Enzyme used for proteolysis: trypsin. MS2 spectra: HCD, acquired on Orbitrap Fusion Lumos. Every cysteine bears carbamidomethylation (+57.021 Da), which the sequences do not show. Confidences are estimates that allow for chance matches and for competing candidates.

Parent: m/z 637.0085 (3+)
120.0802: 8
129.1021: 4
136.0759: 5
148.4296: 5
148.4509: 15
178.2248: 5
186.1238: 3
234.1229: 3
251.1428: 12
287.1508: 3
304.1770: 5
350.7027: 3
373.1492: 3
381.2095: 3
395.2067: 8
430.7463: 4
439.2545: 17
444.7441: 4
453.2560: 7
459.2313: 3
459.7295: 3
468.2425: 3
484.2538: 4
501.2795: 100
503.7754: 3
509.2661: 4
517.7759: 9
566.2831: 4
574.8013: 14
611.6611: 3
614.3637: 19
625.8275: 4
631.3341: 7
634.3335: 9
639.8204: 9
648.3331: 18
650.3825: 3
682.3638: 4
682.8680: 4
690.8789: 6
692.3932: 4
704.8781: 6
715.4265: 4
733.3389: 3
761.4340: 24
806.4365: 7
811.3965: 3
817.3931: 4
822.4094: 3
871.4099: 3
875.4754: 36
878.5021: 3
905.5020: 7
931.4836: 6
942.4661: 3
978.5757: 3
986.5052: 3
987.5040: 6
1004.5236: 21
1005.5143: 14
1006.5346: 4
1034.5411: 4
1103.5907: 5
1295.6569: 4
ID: FRKPYNVENFIPQTR
Confidence: 99%
Alternative assignments: -
Monoisotopic mass: 1908.0006 Da | Measured neutral mass: 1908.004 Da | Order not shown by the fragments: F1-R2, K3-Y5, P12-R15
Peak labels:
ion	m/z
y4	501.2795
y7	875.4754
y6	761.4340
y8	1004.5236
y5	614.3637
b10^2+	648.3331
b9^2+	574.8013
y4^2+	251.1428
b8^2+	517.7759
b10-17^2+	639.8204
immonium F	120.0802
b6-17^2+	395.2067
b6	806.4365
parent-17^3+	631.3341
b7^2+	453.2560
b7	905.5020
b11^2+	704.8781
y8-17	987.5040
immonium Y	136.0759
y9	1103.5907
b2	304.1770
b8	1034.5411
b7-17^2+	444.7441
y4-17	484.2538
b10	1295.6569
b8-17^2+	509.2661
b5	692.3932
b9-17^2+	566.2831
y8-18	986.5052
b2-17	287.1508